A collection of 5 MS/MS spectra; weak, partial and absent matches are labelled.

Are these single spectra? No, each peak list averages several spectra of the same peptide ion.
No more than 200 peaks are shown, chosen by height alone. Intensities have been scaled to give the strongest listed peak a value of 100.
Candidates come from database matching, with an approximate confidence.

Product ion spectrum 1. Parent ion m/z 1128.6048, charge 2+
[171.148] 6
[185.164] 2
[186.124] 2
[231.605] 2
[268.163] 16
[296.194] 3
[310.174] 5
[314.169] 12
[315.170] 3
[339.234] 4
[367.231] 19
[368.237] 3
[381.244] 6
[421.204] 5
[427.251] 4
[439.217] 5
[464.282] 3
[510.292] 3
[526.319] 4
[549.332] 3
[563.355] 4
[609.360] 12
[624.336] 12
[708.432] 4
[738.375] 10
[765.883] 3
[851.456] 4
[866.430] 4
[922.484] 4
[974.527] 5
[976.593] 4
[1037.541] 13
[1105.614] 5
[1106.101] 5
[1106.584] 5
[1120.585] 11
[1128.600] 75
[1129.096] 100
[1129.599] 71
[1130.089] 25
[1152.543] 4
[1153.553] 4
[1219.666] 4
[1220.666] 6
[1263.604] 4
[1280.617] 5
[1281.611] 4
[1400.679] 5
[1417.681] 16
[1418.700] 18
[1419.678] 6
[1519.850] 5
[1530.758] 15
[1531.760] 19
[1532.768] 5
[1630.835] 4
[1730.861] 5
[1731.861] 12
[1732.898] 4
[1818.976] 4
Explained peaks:
m/z 310.174: y2
m/z 439.217: y3
m/z 624.336: y5
m/z 738.375: y6
m/z 851.456: y7
m/z 1037.541: y8
m/z 1280.617: y10
m/z 1417.681: y11
m/z 1530.758: y12
m/z 765.883: y12(2+)
m/z 1730.861: y14
m/z 922.484: y15(2+)
m/z 314.169: b3
m/z 526.319: b5
m/z 1219.666: b11
m/z 421.204: y3-H2O
m/z 1263.604: y10-NH3
m/z 609.360: b6-H2O
m/z 708.432: b7-H2O
m/z 1128.600: parent(2+)
m/z 186.124: int. GK
m/z 315.170: int. GKE
m/z 1129.096: parent(2+) M+1
m/z 1129.599: parent(2+) M+2
m/z 1130.089: parent(2+) M+3
m/z 1220.666: b11 M+1
m/z 1281.611: y10 M+1
m/z 1418.700: y11 M+1
m/z 1531.760: y12 M+1
m/z 1532.768: y12 M+2
Peptide candidates:
#1 V[Formyl]VSVLTVLHQDWLNGKEYK [high, 99%]
Theoretical neutral mass: 2255.1950 Da | Share of listed intensity explained: 74% | Bonds covered: 12 of 18

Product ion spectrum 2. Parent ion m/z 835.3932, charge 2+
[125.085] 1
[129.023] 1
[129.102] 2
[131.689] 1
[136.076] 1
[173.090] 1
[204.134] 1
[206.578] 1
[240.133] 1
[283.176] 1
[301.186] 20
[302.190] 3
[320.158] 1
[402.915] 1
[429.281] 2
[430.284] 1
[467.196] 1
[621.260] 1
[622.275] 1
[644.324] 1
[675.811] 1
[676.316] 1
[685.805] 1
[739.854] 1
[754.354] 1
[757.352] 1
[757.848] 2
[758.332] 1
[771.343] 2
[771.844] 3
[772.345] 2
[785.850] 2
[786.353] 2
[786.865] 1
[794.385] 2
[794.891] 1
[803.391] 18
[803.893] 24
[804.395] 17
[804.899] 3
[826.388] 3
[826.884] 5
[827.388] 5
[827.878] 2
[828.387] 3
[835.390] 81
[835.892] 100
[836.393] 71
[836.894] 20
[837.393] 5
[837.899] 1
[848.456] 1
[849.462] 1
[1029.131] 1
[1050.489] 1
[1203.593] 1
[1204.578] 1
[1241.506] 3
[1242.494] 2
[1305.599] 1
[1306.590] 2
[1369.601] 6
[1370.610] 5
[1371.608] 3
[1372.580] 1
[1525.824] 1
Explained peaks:
m/z 204.134: y2
m/z 301.186: y3
m/z 429.281: y4
m/z 848.456: y7
m/z 1203.593: y9
m/z 675.811: y10(2+)
m/z 757.352: y11(2+)
m/z 785.850: y12(2+)
m/z 320.158: b3
m/z 467.196: b4
m/z 1241.506: b9
m/z 621.260: b9(2+)
m/z 1369.601: b10
m/z 283.176: y3-H2O
m/z 758.332: b6-CH4SO
m/z 1305.599: b10-CH4SO
m/z 129.102: a2
m/z 803.391: parent-CH4SO(2+)
m/z 826.388: parent-H2O(2+)
m/z 826.884: parent-NH3(2+)
m/z 835.390: parent(2+)
m/z 136.076: Imm-Y
m/z 302.190: y3 M+1
m/z 430.284: y4 M+1
m/z 676.316: y10(2+) M+1
m/z 786.353: y12(2+) M+1
m/z 786.865: y12(2+) M+2
m/z 803.893: parent-CH4SO(2+) M+1
m/z 804.395: parent-CH4SO(2+) M+2
m/z 804.899: parent-CH4SO(2+) M+3
m/z 827.388: parent-NH3(2+) M+1
m/z 827.878: parent-NH3(2+) M+2
m/z 828.387: parent-NH3(2+) M+3
m/z 835.892: parent(2+) M+1
m/z 836.393: parent(2+) M+2
m/z 836.894: parent(2+) M+3
m/z 849.462: y7 M+1
m/z 1204.578: y9 M+1
m/z 1242.494: b9 M+1
m/z 1370.610: b10 M+1
m/z 1371.608: b10 M+2
Peptide candidates:
#1 VGYM[Oxidation]H[Oxidation]W[Oxidation]YQQKPGK [high, 99%]
Theoretical neutral mass: 1668.7719 Da | Share of listed intensity explained: 94% | Bonds covered: 8 of 12

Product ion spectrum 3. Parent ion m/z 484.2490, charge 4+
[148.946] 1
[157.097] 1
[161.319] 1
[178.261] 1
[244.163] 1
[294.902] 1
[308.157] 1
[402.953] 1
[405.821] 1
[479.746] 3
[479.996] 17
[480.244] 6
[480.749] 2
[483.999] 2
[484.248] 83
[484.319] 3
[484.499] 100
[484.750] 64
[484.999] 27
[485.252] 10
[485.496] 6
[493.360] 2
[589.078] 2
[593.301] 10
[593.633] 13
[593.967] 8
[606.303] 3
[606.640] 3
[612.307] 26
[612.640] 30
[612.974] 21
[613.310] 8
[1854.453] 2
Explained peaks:
m/z 244.163: y2
m/z 593.301: y14(3+)
m/z 612.307: y15(3+)
m/z 157.097: b2
m/z 479.746: parent-H2O(4+)
m/z 479.996: parent-NH3(4+)
m/z 484.248: parent(4+)
m/z 480.244: parent-NH3(4+) M+1
m/z 484.499: parent(4+) M+1
m/z 484.750: parent(4+) M+2
m/z 484.999: parent(4+) M+3
m/z 593.633: y14(3+) M+1
m/z 593.967: y14(3+) M+2
m/z 612.640: y15(3+) M+1
m/z 612.974: y15(3+) M+2
m/z 613.310: y15(3+) M+3
Peptide candidates:
#1 VGYMHWYQQKPGK[Oxidation]APK [low, 60%]

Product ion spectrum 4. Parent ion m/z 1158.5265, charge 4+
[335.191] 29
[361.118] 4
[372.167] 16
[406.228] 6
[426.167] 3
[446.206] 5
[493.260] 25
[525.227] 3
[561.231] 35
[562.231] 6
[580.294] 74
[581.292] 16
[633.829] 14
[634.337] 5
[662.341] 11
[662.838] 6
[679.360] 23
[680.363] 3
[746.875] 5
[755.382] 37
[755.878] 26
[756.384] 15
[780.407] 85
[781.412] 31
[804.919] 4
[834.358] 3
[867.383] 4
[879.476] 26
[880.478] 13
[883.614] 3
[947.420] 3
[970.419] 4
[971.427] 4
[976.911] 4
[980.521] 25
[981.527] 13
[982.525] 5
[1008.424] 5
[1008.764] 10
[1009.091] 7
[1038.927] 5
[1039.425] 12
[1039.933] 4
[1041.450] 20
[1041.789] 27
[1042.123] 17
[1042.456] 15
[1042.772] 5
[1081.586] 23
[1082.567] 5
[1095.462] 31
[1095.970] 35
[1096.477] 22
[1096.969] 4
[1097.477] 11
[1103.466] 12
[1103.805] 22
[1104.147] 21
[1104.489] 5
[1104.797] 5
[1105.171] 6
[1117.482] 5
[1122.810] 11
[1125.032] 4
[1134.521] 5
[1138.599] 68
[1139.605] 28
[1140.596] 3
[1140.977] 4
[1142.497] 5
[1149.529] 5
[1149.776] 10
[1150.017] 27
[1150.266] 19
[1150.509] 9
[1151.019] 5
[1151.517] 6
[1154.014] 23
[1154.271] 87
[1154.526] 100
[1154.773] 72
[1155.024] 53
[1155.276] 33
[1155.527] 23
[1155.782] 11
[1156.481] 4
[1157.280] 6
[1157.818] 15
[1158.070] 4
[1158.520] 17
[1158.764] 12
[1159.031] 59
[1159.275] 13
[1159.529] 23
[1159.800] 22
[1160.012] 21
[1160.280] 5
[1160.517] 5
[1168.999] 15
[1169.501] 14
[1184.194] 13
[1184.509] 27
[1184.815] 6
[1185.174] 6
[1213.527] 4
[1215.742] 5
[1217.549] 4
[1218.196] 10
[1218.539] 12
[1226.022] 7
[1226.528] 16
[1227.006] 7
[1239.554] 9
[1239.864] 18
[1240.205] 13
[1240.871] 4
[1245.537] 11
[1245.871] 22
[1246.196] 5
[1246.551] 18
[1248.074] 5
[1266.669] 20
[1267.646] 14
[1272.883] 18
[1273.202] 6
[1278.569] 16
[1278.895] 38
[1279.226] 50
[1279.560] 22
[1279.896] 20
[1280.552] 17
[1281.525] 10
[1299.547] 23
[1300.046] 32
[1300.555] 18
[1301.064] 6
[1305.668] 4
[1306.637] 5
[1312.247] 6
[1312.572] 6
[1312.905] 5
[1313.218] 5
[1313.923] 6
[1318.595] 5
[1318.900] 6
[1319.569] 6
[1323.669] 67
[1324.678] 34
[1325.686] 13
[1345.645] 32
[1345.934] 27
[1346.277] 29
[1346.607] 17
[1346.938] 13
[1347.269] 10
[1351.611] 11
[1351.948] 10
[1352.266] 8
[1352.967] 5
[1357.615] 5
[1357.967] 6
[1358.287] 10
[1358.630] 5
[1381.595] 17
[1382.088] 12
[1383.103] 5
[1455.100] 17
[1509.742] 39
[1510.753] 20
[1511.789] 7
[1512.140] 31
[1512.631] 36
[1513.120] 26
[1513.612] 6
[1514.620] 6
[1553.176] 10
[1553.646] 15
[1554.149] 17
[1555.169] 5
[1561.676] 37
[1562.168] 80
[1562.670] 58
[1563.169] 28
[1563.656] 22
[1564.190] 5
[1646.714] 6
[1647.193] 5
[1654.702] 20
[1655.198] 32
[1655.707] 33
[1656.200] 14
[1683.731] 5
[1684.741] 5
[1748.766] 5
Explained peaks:
m/z 335.191: y3
m/z 406.228: y4
m/z 493.260: y5
m/z 580.294: y6
m/z 679.360: y7
m/z 780.407: y8
m/z 879.476: y9
m/z 980.521: y10
m/z 1081.586: y11
m/z 1138.599: y12
m/z 1266.669: y13
m/z 633.829: y13(2+)
m/z 1323.669: y14
m/z 662.341: y14(2+)
m/z 1509.742: y15
m/z 755.382: y15(2+)
m/z 804.919: y16(2+)
m/z 1357.615: y36(3+)
m/z 446.206: b4
m/z 561.231: b5
m/z 1117.482: b11
m/z 1038.927: b18(2+)
m/z 1095.462: b19(2+)
m/z 1168.999: b20(2+)
m/z 1226.022: b21(2+)
m/z 1299.547: b22(2+)
m/z 1512.140: b25(2+)
m/z 1561.676: b26(2+)
m/z 1654.702: b27(2+)
m/z 1305.668: y14-H2O
m/z 1306.637: y14-NH3
m/z 746.875: y15-NH3(2+)
m/z 1553.176: b26-NH3(2+)
m/z 1154.014: parent-H2O(4+)
m/z 1154.271: parent-NH3(4+)
m/z 1158.520: parent(4+)
m/z 361.118: int. NMD
m/z 372.167: int. WGQ
m/z 426.167: int. YFD
m/z 525.227: int. YFDV
m/z 562.231: b5 M+1
m/z 581.292: y6 M+1
m/z 634.337: y13(2+) M+1
m/z 662.838: y14(2+) M+1
m/z 680.363: y7 M+1
m/z 755.878: y15(2+) M+1
m/z 756.384: y15(2+) M+2
m/z 781.412: y8 M+1
m/z 880.478: y9 M+1
m/z 981.527: y10 M+1
m/z 982.525: y10 M+2
m/z 1095.970: b19(2+) M+1
m/z 1096.477: b19(2+) M+2
m/z 1096.969: b19(2+) M+3
m/z 1139.605: y12 M+1
m/z 1140.596: y12 M+2
m/z 1154.526: parent-NH3(4+) M+1
m/z 1154.773: parent-NH3(4+) M+2
m/z 1155.024: parent-NH3(4+) M+3
m/z 1158.764: parent(4+) M+1
m/z 1159.031: parent(4+) M+2
m/z 1159.275: parent(4+) M+3
m/z 1169.501: b20(2+) M+1
m/z 1226.528: b21(2+) M+1
m/z 1300.046: b22(2+) M+1
m/z 1300.555: b22(2+) M+2
m/z 1301.064: b22(2+) M+3
m/z 1324.678: y14 M+1
m/z 1325.686: y14 M+2
m/z 1357.967: y36(3+) M+1
m/z 1358.287: y36(3+) M+2
m/z 1358.630: y36(3+) M+3
m/z 1510.753: y15 M+1
m/z 1512.631: b25(2+) M+1
m/z 1513.120: b25(2+) M+2
m/z 1513.612: b25(2+) M+3
m/z 1562.168: b26(2+) M+1
m/z 1562.670: b26(2+) M+2
m/z 1563.169: b26(2+) M+3
m/z 1655.198: b27(2+) M+1
m/z 1655.707: b27(2+) M+2
m/z 1656.200: b27(2+) M+3
Peptide candidates:
#1 VTNMDPADTATYYC[Carbamidomethyl]ARDMIFNFYFDVWGQGTTVTVSSASTK [high, 99%]
Theoretical neutral mass: 4630.0767 Da | Share of listed intensity explained: 61% | Bonds covered: 22 of 40

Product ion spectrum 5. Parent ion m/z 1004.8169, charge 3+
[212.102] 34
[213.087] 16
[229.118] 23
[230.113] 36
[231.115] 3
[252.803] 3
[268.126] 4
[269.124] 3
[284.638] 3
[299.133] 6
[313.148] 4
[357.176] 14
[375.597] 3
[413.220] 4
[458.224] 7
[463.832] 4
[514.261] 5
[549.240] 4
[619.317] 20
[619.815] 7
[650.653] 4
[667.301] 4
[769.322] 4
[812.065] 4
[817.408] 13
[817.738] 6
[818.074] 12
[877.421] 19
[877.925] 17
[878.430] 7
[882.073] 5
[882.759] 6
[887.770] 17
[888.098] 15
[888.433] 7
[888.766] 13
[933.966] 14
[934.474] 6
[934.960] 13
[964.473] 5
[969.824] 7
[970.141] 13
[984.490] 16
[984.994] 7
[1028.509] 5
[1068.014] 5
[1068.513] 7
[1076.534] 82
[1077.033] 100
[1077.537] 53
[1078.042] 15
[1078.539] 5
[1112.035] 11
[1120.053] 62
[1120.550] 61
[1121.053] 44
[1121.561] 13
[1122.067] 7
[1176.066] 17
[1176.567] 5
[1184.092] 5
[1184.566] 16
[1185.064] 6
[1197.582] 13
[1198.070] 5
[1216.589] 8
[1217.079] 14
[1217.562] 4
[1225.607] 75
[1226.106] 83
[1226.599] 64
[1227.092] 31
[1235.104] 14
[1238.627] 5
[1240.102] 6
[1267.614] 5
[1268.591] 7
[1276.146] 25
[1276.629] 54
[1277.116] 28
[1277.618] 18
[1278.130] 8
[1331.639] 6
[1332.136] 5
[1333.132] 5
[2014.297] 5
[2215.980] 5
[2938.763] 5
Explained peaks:
m/z 619.317: y11(2+)
m/z 877.421: y17(2+)
m/z 933.966: y18(2+)
m/z 984.490: y19(2+)
m/z 1076.534: y21(2+)
m/z 1120.053: y22(2+)
m/z 1184.092: y23(2+)
m/z 229.118: b2
m/z 357.176: b3
m/z 1068.014: y21-NH3(2+)
m/z 1225.607: y24-H2O(2+)
m/z 212.102: int. TQ-H2O
m/z 230.113: int. TQ
m/z 313.148: int. QSP
m/z 231.115: int. TQ M+1
m/z 619.815: y11(2+) M+1
m/z 877.925: y17(2+) M+1
m/z 878.430: y17(2+) M+2
m/z 934.474: y18(2+) M+1
m/z 934.960: y18(2+) M+2
m/z 984.994: y19(2+) M+1
m/z 1068.513: y21-NH3(2+) M+1
m/z 1077.033: y21(2+) M+1
m/z 1077.537: y21(2+) M+2
m/z 1078.042: y21(2+) M+3
m/z 1120.550: y22(2+) M+1
m/z 1121.053: y22(2+) M+2
m/z 1121.561: y22(2+) M+3
m/z 1226.106: y24-H2O(2+) M+1
m/z 1226.599: y24-H2O(2+) M+2
m/z 1227.092: y24-H2O(2+) M+3
Peptide candidates:
#1 DIQM[Carbamidomethyl]TQSPSTLSASVGDRVTITC[Carbamidomethyl]SASSR [fairly high, 90%]
Theoretical neutral mass: 3011.4288 Da | Share of listed intensity explained: 65% | Bonds covered: 9 of 27

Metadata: Precursors were fragmented using HCD.